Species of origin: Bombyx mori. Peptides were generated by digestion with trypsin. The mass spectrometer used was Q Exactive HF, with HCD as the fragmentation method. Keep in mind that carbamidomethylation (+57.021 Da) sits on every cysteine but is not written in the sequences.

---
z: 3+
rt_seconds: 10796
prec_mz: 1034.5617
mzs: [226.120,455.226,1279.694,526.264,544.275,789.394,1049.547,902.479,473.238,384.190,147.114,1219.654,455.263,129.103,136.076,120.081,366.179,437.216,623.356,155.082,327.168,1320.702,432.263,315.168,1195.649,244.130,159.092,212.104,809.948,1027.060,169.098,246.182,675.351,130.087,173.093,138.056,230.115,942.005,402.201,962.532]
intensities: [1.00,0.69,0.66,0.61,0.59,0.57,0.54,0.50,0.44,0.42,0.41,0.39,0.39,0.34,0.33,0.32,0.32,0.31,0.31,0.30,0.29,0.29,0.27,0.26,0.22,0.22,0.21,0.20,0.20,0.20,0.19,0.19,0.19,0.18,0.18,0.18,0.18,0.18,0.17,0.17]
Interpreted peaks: {"y(1)": 147.11, "y(2)": 246.18, "y(3)": 432.26, "y(5)": 675.35, "y(6)": 789.39, "y(7)": 902.48, "y(8)": 1049.55, "y(10)": 1219.65, "y(11)": 1320.70, "y(20)++": 1195.65, "y(22)++": 1279.69, "b(2)": 173.09, "b(3)": 244.13, "b(4)": 315.17, "b(5)": 402.20, "b(6)": 473.24, "b(7)": 544.28, "b(17)++": 809.95, "b(19)++": 942.01, "b(21)++": 1027.06, "y(1)-H2O": 129.10, "y(1)-NH3": 130.09, "b(2)-H2O": 155.08, "b(3)-H2O": 226.12, "b(5)-H2O": 384.19, "b(6)-H2O": 455.23, "b(7)-H2O": 526.26, "internal-AP": 169.10, "internal-QT-H2O": 212.10, "internal-QT": 230.12, "internal-PQT": 327.17, "internal-PQTK": 455.26, "internal-PAPQTK": 623.36, "F immonium": 120.08, "Y immonium": 136.08, "W immonium": 159.09}
Top candidate: ATAASAAPAPQTKPEILYTGLFINNEWVK [0.99]
Chemical formula: C143H221N35O42
Calculated mass: 3100.6233 Da
Matched intensity: 93%
Bonds covered: 17 of 28
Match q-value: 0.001
Taxon: Bombyx mori
Neutral mass: 3100.663 Da
Cleavage: one end was not made by the enzyme